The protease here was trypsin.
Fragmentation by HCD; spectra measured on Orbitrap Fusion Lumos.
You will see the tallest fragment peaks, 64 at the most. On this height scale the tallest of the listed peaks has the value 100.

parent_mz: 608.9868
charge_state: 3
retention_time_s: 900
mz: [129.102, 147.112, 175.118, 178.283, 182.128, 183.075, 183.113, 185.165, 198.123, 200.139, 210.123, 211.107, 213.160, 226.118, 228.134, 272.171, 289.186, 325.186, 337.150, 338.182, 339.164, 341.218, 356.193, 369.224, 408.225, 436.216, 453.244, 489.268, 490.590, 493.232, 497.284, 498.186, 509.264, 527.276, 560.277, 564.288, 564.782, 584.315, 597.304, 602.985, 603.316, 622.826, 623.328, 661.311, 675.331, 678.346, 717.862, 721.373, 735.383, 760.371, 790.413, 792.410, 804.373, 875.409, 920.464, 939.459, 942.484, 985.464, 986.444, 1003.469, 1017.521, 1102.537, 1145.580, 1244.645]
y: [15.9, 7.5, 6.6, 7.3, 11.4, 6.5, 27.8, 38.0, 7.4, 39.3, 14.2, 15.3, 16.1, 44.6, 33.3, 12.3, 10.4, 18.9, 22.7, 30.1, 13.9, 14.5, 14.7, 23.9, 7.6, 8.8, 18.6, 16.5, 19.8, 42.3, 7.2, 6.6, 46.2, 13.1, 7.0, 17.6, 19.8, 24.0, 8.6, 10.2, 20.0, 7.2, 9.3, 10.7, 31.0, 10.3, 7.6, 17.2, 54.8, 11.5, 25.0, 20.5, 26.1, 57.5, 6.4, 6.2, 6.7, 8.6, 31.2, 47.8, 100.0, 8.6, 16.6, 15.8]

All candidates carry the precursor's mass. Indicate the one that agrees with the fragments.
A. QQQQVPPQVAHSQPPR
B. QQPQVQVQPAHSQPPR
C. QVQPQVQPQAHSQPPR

Chosen: C (QVQPQVQPQAHSQPPR). Per candidate, the matched b and y ions number 7 for A, 11 for B and 17 for C.

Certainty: 99%
Peaks accounted for:
175.118: y_1
198.123: int(QP-CO)
200.139: a_2
210.123: b_2-H2O
211.107: b_2-NH3
226.118: int(QP)
228.134: b_2
272.171: y_2
325.186: int(VQP)
338.182: b_3-H2O
339.164: b_3-NH3
356.193: b_3
369.224: y_3
436.216: b_4-NH3
453.244: b_4
490.590: y_13(3+)
497.284: y_4
509.264: y_9(2+)
564.782: y_10-NH3(2+)
584.315: y_5
602.985: precursor-H2O(3+)
603.316: precursor-NH3(3+)
622.826: y_11(2+)
623.328: y_11(2+) 13C
678.346: y_12-NH3(2+)
721.373: y_6
735.383: y_13(2+)
790.413: b_7-H2O
792.410: y_7
920.464: y_8
1017.521: y_9
1145.580: y_10
1244.645: y_11
Further peaks fit a co-eluting peptide: IVQAEGEAEAAK [z=2] - y_1 147.112, b_2 213.160, y_3 289.186, b_3 341.218, y_5 489.268, y_7 675.331, y_8 804.373, y_9 875.409, y_10 1003.469, y_11 1102.537